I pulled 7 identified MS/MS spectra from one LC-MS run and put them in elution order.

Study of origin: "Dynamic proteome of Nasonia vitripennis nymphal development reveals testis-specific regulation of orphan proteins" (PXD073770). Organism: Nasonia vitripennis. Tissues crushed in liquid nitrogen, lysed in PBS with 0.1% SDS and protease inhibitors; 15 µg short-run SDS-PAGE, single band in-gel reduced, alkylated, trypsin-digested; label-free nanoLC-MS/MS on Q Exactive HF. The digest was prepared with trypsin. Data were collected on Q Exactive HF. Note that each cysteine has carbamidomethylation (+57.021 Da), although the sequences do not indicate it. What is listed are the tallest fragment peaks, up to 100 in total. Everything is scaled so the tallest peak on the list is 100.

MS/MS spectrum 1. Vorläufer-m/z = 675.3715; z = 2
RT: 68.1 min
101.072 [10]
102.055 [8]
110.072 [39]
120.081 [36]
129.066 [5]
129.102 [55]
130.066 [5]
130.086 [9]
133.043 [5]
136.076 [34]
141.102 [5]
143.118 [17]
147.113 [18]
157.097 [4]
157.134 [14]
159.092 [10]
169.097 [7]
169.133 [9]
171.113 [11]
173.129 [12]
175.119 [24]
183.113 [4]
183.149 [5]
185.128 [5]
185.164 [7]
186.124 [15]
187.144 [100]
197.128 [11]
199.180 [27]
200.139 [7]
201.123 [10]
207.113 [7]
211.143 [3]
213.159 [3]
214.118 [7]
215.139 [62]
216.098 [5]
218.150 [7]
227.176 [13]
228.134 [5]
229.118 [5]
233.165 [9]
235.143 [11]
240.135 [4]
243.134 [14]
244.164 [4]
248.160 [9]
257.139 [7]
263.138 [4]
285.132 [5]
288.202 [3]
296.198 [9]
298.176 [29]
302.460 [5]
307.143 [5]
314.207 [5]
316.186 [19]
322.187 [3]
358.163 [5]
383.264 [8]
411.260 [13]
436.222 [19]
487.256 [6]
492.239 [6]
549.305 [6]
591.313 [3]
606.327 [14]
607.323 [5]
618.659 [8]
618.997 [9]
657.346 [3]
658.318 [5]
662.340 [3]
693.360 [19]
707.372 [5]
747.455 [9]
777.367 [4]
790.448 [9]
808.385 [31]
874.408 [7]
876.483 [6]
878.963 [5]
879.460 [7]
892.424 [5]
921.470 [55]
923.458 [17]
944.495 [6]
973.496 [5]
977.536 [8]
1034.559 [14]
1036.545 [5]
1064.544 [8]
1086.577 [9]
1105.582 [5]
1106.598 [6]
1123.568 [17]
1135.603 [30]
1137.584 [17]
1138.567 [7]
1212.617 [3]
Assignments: 147.113: y1 | 248.160: y2 | 436.222: y4 | 549.305: y5 | 606.327: y6 | 693.360: y7 | 808.385: y8 | 921.470: y9 | 1034.559: y10 | 1135.603: y11 | 215.139: b2 | 316.186: b3 | 129.102: y1-H2O | 130.086: y1-NH3 | 197.128: b2-H2O | 298.176: b3-H2O | 411.260: b4-H2O | 187.144: a2 | 228.134: GIG internal
Candidate: TLTIIDSGIGMTK
Assignment confidence: confident
Bond coverage: 10 of 12
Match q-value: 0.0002
Species: Nasonia vitripennis
Stretches of unproven order: T1-L2, G10-M11

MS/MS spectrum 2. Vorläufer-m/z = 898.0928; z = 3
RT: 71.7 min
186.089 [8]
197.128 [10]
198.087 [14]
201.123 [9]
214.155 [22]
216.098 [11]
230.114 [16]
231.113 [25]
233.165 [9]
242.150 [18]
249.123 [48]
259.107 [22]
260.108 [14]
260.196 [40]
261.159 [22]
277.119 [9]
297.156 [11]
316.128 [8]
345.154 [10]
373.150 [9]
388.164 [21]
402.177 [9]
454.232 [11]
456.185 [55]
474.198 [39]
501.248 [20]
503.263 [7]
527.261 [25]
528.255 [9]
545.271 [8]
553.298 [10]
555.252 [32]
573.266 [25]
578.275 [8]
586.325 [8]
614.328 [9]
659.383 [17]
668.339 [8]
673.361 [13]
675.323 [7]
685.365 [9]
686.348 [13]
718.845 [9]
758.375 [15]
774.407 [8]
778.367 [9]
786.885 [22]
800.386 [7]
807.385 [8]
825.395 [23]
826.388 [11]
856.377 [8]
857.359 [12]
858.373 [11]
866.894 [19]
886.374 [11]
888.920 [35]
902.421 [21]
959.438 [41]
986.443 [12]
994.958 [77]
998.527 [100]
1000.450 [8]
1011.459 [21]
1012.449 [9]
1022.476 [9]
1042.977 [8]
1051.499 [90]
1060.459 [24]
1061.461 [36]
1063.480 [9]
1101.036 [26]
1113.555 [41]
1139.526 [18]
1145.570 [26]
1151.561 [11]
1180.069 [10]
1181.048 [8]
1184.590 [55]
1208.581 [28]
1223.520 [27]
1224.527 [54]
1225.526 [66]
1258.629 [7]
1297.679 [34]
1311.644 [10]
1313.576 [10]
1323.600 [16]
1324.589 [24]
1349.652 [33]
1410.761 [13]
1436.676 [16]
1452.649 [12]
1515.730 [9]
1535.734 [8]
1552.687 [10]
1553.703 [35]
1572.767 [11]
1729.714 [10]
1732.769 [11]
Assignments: 260.196: y2 | 659.383: y5 | 774.407: y6 | 1145.570: y9 | 1515.730: y12 | 758.375: y12^2 | 1572.767: y13 | 786.885: y13^2 | 866.894: y14^2 | 902.421: y15^2 | 959.438: y16^2 | 994.958: y17^2 | 1051.499: y18^2 | 1101.036: y19^2 | 1151.561: y20^2 | 1180.069: y21^2 | 1208.581: y22^2 | 277.119: b2 | 1732.769: b17 | 778.367: y13-NH3^2 | 858.373: y14-NH3^2 | 986.443: y17-NH3^2 | 1042.977: y18-NH3^2 | 259.107: b2-H2O | 316.128: b3-H2O | 373.150: b4-H2O | 474.198: b5-H2O | 573.266: b6-H2O | 686.348: b7-H2O | 249.123: a2 | 198.087: GGT-H2O internal | 216.098: GGT internal
Candidate: EFGGTVLANACGPCIGQWDRQDIK
Assignment confidence: confident
Bond coverage: 16 of 23
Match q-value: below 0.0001
Species: Nasonia vitripennis
Stretches of unproven order: E1-F2, P13-I15, G16-Q17, R20-D22, I23-K24

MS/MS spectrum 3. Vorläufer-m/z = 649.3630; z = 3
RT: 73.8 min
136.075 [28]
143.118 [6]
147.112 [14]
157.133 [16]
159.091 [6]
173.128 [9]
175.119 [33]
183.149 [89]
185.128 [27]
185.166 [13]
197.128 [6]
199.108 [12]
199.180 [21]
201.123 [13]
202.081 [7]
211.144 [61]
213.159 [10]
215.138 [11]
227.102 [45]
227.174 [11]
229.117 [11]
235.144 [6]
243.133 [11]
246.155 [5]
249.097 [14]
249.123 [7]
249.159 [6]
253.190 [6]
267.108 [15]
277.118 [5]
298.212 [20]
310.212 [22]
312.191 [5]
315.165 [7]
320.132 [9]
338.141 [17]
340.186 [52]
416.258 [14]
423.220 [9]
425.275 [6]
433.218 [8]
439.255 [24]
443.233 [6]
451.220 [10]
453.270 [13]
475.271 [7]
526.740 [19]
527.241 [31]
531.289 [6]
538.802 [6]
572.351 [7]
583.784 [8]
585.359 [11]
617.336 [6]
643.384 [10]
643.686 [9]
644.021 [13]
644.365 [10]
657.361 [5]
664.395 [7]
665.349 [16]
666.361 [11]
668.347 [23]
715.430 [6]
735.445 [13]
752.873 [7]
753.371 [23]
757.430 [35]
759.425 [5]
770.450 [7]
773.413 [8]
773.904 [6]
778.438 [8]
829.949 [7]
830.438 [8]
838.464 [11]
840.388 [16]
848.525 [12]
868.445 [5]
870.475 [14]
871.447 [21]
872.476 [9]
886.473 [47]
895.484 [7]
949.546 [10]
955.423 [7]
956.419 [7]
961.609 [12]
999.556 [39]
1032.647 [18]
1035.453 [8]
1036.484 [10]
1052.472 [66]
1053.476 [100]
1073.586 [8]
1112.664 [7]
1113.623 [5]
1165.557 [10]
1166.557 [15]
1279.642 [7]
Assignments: 175.119: y1 | 870.475: y7 | 838.464: y13^2 | 895.484: y14^2 | 757.430: b6 | 538.802: b8^2 | 773.413: b12^2 | 829.949: b13^2 | 886.473: b14^2 | 668.347: y10-NH3^2 | 643.686: parent-NH3^3 | 136.075: immonium Y | 159.091: immonium W | 644.021: parent-NH3^3 13C
Candidate: RNPLLYYRPWGELLR
Assignment confidence: confident
Bond coverage: 7 of 14
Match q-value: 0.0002
Species: Nasonia vitripennis
Stretches of unproven order: P3-Y6, Y7-R8, P9-E12

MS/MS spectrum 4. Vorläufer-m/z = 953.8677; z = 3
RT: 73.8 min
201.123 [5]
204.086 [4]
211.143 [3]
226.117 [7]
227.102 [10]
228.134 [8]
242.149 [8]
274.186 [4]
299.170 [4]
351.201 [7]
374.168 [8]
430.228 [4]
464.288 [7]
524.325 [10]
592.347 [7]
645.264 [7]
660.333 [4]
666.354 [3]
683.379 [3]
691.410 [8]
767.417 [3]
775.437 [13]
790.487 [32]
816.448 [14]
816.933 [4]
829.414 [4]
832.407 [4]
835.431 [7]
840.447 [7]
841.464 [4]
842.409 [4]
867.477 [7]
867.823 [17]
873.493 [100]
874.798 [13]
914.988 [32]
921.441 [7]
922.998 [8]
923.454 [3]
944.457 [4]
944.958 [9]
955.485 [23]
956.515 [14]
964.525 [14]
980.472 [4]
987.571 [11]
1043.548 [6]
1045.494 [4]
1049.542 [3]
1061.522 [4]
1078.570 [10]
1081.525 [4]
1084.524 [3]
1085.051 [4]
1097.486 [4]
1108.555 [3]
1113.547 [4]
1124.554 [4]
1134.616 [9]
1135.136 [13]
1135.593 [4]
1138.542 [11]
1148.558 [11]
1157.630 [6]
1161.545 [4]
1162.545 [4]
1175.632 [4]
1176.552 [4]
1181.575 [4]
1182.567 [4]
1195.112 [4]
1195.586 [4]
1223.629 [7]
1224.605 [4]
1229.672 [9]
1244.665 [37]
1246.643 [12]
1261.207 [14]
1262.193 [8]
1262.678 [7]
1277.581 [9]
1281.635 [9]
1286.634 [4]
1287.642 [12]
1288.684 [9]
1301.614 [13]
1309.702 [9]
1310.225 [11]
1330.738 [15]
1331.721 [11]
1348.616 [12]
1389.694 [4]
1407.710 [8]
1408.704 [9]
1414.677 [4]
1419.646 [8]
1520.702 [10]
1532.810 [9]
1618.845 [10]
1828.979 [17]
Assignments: 274.186: y2 | 524.325: y4 | 775.437: y6 | 987.571: y8 | 1229.672: y11 | 1330.738: y12 | 1828.979: y18 | 914.988: y18^2 | 964.525: y19^2 | 1134.616: y22^2 | 1261.207: y25^2 | 242.149: b3 | 592.347: b7 | 1175.632: y23-NH3^2
Candidate: AGIPPGVINIVPGSGSITGNAIVNHHLVR
Assignment confidence: probable
Bond coverage: 11 of 28
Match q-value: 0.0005
Species: Nasonia vitripennis
Stretches of unproven order: A1-I3, P5-V7, I8-I10, P12-I17, G19-A21, I22-V23, N24-H25, H26-L27, V28-R29

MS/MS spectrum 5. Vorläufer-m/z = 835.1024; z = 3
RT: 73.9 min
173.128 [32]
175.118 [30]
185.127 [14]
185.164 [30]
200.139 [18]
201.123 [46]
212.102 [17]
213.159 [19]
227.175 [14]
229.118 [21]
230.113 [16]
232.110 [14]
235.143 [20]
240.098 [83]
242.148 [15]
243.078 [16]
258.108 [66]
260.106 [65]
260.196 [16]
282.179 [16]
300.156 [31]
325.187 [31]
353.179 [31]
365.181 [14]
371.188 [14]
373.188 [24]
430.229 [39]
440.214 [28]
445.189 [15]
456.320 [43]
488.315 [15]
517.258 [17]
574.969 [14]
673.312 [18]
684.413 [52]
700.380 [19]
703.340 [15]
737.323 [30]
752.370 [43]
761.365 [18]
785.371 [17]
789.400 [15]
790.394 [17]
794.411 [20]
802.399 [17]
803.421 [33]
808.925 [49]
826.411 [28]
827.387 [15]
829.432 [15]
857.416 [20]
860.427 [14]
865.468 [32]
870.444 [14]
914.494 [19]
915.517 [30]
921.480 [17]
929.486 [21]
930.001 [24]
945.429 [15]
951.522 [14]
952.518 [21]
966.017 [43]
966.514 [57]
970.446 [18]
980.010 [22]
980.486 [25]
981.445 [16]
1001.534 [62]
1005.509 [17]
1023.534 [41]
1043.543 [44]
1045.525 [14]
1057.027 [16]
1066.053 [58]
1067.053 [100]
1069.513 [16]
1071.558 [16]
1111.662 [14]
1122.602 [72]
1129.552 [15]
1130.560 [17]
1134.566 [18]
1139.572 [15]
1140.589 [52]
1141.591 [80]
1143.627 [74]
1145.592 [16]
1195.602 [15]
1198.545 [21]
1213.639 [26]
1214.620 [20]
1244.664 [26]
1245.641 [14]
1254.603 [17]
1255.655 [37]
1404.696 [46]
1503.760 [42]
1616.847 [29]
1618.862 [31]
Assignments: 175.118: y1 | 488.315: y4 | 1143.627: y9 | 1244.664: y10 | 1404.696: y11 | 1503.760: y12 | 1616.847: y13 | 808.925: y13^2 | 865.468: y14^2 | 929.486: y15^2 | 980.010: y16^2 | 1023.534: y17^2 | 1067.053: y18^2 | 258.108: b2 | 371.188: b3 | 240.098: b2-H2O | 353.179: b3-H2O | 440.214: b4-H2O | 230.113: a2 | 829.432: parent-NH3^3 | 373.188: IVC internal | 430.229: STQI internal
Candidate: EQISSTQIIVCTPEKWDVITR
Assignment confidence: confident
Bond coverage: 13 of 20
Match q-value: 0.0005
Species: Nasonia vitripennis
Stretches of unproven order: E1-Q2, P13-D17, V18-T20

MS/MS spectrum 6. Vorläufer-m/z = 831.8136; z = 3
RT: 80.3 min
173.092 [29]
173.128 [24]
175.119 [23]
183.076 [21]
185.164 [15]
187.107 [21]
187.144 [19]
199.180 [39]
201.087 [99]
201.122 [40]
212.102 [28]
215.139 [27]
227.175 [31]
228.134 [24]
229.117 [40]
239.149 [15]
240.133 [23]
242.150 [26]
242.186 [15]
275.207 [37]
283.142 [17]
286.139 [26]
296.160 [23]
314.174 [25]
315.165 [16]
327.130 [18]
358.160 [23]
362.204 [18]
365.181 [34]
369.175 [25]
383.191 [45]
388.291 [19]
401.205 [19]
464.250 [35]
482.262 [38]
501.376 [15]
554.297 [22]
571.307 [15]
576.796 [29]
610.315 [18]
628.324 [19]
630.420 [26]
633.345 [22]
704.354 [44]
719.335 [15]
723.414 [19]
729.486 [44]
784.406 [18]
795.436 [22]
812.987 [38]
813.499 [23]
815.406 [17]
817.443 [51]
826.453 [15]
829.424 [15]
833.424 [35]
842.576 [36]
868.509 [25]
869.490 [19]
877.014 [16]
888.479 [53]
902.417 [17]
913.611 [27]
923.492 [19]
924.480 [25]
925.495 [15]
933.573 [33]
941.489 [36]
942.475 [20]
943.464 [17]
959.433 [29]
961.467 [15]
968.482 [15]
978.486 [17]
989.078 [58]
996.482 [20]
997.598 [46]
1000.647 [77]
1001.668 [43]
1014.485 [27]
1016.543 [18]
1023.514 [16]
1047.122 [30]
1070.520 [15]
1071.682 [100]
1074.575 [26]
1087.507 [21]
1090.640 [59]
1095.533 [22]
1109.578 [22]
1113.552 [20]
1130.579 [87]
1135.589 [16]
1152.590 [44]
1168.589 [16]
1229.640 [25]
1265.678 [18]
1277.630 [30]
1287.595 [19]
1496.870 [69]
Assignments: 275.207: y2 | 388.291: y3 | 501.376: y4 | 630.420: y5 | 729.486: y6 | 842.576: y7 | 913.611: y8 | 1000.647: y9 | 1071.682: y10 | 1496.870: y14 | 812.987: y15^2 | 877.014: y16^2 | 933.573: y17^2 | 997.598: y18^2 | 1047.122: y19^2 | 1090.640: y20^2 | 201.087: b2 | 314.174: b3 | 401.205: b4 | 628.324: b6 | 826.453: b16^2 | 868.509: y16-NH3^2 | 989.078: y18-NH3^2 | 183.076: b2-H2O | 296.160: b3-H2O | 383.191: b4-H2O | 482.262: b5-H2O | 610.315: b6-H2O | 723.414: b7-H2O | 817.443: b16-H2O^2 | 923.492: b18-H2O^2 | 173.092: a2 | 173.128: LS-CO internal | 187.107: SV internal | 199.180: II-CO internal | 201.122: LS internal | 227.175: II internal | 228.134: VQ internal | 229.117: VE internal | 242.150: QL internal | 242.186: IK internal | 315.165: SVQ internal | 327.130: PDN internal
Candidate: EALSVQLQKPDNVASAIVEIIKK
Assignment confidence: confident
Bond coverage: 17 of 22
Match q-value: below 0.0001
Species: Nasonia vitripennis
Stretches of unproven order: E1-A2, P10-V13

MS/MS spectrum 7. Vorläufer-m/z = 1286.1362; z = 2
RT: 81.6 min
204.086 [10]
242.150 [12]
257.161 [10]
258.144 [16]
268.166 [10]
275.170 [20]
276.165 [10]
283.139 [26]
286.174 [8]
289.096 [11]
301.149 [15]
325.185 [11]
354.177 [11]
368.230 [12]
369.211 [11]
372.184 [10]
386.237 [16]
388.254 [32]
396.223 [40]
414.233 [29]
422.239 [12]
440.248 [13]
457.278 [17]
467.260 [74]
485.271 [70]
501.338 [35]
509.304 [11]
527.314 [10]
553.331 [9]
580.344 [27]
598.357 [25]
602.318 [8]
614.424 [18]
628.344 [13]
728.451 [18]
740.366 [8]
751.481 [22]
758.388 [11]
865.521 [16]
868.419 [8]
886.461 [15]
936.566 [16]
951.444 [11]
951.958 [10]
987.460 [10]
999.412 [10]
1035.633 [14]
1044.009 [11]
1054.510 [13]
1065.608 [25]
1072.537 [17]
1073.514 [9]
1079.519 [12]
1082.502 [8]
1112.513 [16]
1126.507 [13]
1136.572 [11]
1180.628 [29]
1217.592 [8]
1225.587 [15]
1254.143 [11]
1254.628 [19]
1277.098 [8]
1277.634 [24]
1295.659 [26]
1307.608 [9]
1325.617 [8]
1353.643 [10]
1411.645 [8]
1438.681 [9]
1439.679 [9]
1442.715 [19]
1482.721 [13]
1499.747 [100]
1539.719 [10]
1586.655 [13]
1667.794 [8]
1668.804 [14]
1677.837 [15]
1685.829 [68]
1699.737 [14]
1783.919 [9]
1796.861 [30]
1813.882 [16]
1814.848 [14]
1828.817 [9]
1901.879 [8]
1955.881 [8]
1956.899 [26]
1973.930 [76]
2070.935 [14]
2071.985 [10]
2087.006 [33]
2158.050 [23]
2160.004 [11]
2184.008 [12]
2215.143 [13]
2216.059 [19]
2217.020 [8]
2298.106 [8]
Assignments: 275.170: y2 | 388.254: y3 | 501.338: y4 | 614.424: y5 | 751.481: y6 | 865.521: y7 | 936.566: y8 | 1065.608: y9 | 1180.628: y10 | 1295.659: y11 | 1442.715: y12 | 1499.747: y13 | 1685.829: y14 | 1813.882: y15 | 1973.930: y16 | 987.460: y16^2 | 2087.006: y17 | 1044.009: y17^2 | 2158.050: y18 | 1079.519: y18^2 | 301.149: b4 | 414.233: b5 | 485.271: b6 | 598.357: b7 | 758.388: b8 | 886.461: b9 | 1072.537: b10 | 2070.935: b19 | 2184.008: b20 | 257.161: y2-H2O | 258.144: y2-NH3 | 1482.721: y13-NH3 | 1667.794: y14-H2O | 1668.804: y14-NH3 | 1796.861: y15-NH3 | 1955.881: y16-H2O | 1956.899: y16-NH3 | 283.139: b4-H2O | 396.223: b5-H2O | 467.260: b6-H2O | 580.344: b7-H2O | 740.366: b8-H2O | 868.419: b9-H2O | 1054.510: b10-H2O | 1112.513: b11-NH3 | 386.237: a5 | 457.278: a6 | 1277.634: parent-NH3^2 | 242.150: LQ internal | 268.166: ATL-H2O internal | 286.174: ATL internal | 289.096: CQ internal
Candidate: AGATLAICQWGFDDEANHLLLQK
Assignment confidence: confident
Bond coverage: 18 of 22
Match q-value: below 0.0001
Species: Nasonia vitripennis
Stretches of unproven order: A1-T4, Q22-K23